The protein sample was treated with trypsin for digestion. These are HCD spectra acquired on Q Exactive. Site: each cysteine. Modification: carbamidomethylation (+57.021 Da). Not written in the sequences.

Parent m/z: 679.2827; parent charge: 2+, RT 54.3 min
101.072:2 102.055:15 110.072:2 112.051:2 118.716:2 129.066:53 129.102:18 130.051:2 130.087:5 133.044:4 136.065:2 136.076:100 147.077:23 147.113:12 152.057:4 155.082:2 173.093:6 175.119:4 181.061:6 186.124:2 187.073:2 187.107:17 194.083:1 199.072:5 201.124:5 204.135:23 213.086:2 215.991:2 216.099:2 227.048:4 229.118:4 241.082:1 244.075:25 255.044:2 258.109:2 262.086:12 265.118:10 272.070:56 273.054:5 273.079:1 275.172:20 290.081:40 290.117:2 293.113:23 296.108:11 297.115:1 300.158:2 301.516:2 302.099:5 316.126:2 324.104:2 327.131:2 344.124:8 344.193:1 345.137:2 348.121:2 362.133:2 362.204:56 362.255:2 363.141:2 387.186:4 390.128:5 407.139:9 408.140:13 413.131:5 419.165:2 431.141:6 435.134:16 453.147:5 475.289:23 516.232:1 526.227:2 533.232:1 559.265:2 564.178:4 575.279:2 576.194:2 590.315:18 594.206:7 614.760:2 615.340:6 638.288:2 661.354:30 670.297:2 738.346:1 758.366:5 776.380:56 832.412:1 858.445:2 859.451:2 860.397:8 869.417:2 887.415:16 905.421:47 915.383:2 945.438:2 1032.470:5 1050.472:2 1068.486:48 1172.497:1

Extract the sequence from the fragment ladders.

The precursor m/z of 679.2827 at charge 2+ translates to a neutral mass of 1356.551 Da.

Beginning at water plus a proton (19.018), read the y ions from the C-terminus:
y1 147.113: +128.095 = K
y2 204.135: +57.022 = G
y3 275.172: +71.037 = A
y4 362.204: +87.032 = S
y5 475.289: +113.085 = L/I
y6 590.315: +115.026 = D
y7 661.354: +71.039 = A
y8 776.380: +115.026 = D
y9 905.421: +129.041 = E
y10 1068.486: +163.065 = Y
From the last y ion to the whole peptide (MH+): 289.07 = perhaps C(+57.02) + E (order unknown)

Reading the b ions from the N-terminus, with a proton (1.007) as the start:
b2 290.081: +289.074 = perhaps C(+57.02) + E (order unknown)
b3 453.147: +163.066 = Y

Reading, N- to C-terminus: <gap 289.074>YEDADLSAGK (unresolved stretches are given as masses). I and L are not distinguished.

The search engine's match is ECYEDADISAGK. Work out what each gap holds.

289.074 Da is EC[Carbamidomethyl], whose residues add up to 289.073.
The peptide's calculated mass is 1356.550 Da.

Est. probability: 99%
Ion assignments: 101.072 -> int. AG-CO; 102.055 -> a1; 129.066 -> int. AG; 129.102 -> y1-H2O; 130.087 -> y1-NH3; 133.044 -> Imm-C(cam); 136.076 -> Imm-Y; 147.113 -> y1; 186.124 -> y2-H2O; 187.073 -> int. DA; 187.107 -> y2-NH3; 201.124 -> int. IS; 204.135 -> y2; 216.099 -> int. SAG; 229.118 -> int. DI; 262.086 -> a2; 265.118 -> int. YE-CO; 272.070 -> b2-H2O; 275.172 -> y3; 290.081 -> b2; 293.113 -> int. YE; 296.108 -> int. CY-CO; 300.158 -> int. ADI; 302.099 -> int. DAD; 324.104 -> int. CY; 344.193 -> y4-H2O; 362.204 -> y4; 387.186 -> int. ADIS; 390.128 -> int. YED-H2O; 408.140 -> int. YED; 431.141 -> int. EDAD; 435.134 -> b3-H2O; 453.147 -> b3; 475.289 -> y5; 564.178 -> b4-H2O; 590.315 -> y6; 614.760 -> y11++; 661.354 -> y7; 758.366 -> y8-H2O; 776.380 -> y8; 887.415 -> y9-H2O; 905.421 -> y9; 1050.472 -> y10-H2O; 1068.486 -> y10